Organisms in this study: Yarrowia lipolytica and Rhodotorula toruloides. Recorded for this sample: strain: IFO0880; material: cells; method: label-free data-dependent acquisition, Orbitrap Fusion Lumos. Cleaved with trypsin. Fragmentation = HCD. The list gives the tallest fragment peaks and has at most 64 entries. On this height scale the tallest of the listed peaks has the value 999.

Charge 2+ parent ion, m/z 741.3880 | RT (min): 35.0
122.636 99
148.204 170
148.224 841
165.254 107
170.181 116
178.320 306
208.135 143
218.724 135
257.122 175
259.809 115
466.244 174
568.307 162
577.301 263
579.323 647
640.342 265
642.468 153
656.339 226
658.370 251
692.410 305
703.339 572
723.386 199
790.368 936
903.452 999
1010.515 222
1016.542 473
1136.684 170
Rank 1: VAASHLISPGTGSER (strong)
Precursor error: -1.3 ppm
Matched intensity: 58%
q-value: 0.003
Measured neutral mass: 1480.761 Da
Cleavage: one end was not made by the enzyme
Residues whose order the peaks leave open: V1-A2, A3-S4, P9-R15
Matched peaks:
466.244  b5
568.307  y11-H2O²⁺
577.301  y11²⁺
579.323  b6
656.339  y13²⁺
692.410  b7
703.339  y7
790.368  y8
903.452  y9
1016.542  y10